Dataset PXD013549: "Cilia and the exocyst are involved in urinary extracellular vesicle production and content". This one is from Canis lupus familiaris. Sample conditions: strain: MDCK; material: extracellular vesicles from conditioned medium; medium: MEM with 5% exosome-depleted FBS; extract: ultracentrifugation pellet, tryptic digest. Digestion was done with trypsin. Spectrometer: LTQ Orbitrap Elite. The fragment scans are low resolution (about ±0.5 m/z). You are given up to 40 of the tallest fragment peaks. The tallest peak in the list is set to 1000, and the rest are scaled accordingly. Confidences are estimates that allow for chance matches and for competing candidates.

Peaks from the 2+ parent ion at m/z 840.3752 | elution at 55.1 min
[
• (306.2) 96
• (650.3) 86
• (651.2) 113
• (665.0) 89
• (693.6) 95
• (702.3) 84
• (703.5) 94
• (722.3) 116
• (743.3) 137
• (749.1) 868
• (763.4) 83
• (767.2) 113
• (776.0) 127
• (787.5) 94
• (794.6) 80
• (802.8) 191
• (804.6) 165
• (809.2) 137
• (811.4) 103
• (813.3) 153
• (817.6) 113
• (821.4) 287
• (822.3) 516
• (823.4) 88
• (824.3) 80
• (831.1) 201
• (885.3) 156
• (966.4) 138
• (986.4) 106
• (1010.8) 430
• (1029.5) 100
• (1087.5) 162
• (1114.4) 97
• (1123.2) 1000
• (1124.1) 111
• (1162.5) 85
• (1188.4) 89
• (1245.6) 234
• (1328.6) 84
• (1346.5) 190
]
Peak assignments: y5 = 651.2, y6 = 722.3, y7 = 885.3, y8 = 986.4, y9 = 1087.5, y10 = 1188.4, y11 = 1245.6, y12 = 1346.5, b9 = 1029.5, y12-18 = 1328.6, a2 = 306.2
Call: (+57.02)-LYTGTTTYAC(+57.02)C(+57.02)SPK
Confidence in the match: 65%